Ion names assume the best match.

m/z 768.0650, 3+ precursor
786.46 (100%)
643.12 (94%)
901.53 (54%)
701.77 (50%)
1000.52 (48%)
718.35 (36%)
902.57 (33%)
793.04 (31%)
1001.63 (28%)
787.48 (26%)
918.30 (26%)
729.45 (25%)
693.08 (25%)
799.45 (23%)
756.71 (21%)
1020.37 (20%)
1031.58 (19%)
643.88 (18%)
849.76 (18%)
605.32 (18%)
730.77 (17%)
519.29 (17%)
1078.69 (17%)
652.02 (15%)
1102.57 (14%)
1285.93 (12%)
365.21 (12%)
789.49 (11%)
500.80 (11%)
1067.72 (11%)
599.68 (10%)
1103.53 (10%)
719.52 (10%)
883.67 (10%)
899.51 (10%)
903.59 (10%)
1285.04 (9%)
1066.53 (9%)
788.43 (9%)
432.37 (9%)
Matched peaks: y(4) 432.37 | y(5) 519.29 | y(7) 729.45 | y(7)^2+ 365.21 | y(8) 786.46 | y(9) 901.53 | y(10) 1000.52 | y(10)^2+ 500.80 | y(14)^2+ 693.08 | y(16)^2+ 793.04 | y(17)^2+ 849.76 | b(5) 605.32 | b(6) 718.35 | b(7) 789.49 | b(8) 918.30 | b(9) 1031.58 | b(10) 1102.57 | b(12)^2+ 652.02 | b(13)^2+ 701.77 | b(21)^2+ 1078.69 | b(12)-H2O^2+ 643.12 | b(17)-H2O^2+ 883.67 | b(6) isotope 719.52 | y(9) isotope 902.57 | y(10) isotope 1001.63 | b(10) isotope 1103.53
Peptide call: DFNEVIAEIASIVDGPISGEVK [99%]
Modifications: none
Calculated mass: 2301.1740 Da
Intensity explained: 78%
Cleavages seen: 13 of 21
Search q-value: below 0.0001
Source protein: Probable transaldolase (tal, A0A6N3B3T4)
Protein positions: 38-59
Organism: Eubacterium limosum
Order taken from the database: D1-V5, S11-I12, P16-I17, G19-V21

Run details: The sample analysed here came from Eubacterium limosum. Sample details: strain: ATCC 8486; material: cells; medium: defined medium with 50 mM proline betaine; treatment: growth substrate proline betaine. Protease: trypsin. The mass spectrometer used for acquisition was Orbitrap Fusion. Low-resolution MS/MS; allow 0.5 m/z on fragment masses.